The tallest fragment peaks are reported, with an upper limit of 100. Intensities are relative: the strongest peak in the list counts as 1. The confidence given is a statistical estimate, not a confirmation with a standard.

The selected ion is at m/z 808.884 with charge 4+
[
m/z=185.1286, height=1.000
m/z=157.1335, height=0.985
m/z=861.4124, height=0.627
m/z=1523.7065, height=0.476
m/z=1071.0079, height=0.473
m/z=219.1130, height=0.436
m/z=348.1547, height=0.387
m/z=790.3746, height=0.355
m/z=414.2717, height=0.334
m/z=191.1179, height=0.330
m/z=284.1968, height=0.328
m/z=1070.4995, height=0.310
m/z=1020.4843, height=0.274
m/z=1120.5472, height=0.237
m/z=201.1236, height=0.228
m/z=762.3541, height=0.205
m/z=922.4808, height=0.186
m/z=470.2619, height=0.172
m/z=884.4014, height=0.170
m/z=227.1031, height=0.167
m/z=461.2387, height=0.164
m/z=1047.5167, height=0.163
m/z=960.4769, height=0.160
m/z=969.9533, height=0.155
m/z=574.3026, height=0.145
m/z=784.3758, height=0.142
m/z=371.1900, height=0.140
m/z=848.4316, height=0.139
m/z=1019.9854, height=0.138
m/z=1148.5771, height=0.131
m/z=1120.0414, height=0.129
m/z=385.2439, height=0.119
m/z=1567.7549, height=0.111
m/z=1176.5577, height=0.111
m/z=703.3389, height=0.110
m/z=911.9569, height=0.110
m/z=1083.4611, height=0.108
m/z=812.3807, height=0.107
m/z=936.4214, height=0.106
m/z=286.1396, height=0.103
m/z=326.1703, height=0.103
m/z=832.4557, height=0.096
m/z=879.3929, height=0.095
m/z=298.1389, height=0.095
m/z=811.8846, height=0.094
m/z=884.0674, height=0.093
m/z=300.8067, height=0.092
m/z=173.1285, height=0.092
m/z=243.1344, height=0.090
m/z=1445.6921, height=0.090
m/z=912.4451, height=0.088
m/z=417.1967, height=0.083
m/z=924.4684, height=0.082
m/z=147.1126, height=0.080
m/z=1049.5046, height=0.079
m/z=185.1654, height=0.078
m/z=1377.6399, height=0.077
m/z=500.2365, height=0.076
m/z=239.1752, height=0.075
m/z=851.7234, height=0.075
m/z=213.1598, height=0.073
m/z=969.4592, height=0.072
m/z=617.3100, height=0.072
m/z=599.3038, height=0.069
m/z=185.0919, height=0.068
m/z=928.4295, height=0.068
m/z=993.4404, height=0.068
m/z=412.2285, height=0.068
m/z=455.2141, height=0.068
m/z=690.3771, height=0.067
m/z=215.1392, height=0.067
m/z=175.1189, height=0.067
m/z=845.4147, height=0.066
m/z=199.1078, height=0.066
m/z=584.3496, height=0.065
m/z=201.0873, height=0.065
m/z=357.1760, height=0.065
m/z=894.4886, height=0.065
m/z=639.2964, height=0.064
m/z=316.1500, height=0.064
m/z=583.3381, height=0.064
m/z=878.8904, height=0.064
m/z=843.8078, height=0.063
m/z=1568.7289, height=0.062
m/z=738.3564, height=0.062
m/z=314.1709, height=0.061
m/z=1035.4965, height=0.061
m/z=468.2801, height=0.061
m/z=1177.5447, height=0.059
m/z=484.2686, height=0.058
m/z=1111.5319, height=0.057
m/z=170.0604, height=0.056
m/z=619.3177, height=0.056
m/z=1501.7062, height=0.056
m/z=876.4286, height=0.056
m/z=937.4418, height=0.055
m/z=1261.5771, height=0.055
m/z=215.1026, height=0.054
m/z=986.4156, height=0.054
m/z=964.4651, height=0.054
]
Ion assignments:
mz,ion
147.1126,y1
157.1335,a2
185.1286,b2
284.1968,b3
286.1396,internal VDA
412.2285,y3
470.2619,b5
583.3381,b6
784.3758,y12++
851.7234,y21+++
876.4286,y14++
884.0674,y22+++
884.4014,y22+++ 13C
1035.4965,y17++
1567.7549,y12
Likeliest peptide: AIVDALPPPC(cam)ESAC(cam)ALPMDVDKWFHHQK, 90%
Calculated monoisotopic mass: 3231.5304 Da
Share of listed intensity explained: 24%
Bonds covered: 10 of 27
Species: Rattus norvegicus
Order not fixed by the main ion series: A1-I2, D4-A5, P8-E11, S12-C14, A15-L16, P17-H25, H26-Q27

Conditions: Source species: Rattus norvegicus. Sample conditions: strain: Sprague-Dawley; material: liver; treatment: disulfiram; dose: 100 mg/kg body weight; medium: standard diet; time: 12 weeks. The digestion used trypsin. The peptide ions were fragmented by HCD; the mass spectrometer was Q Exactive.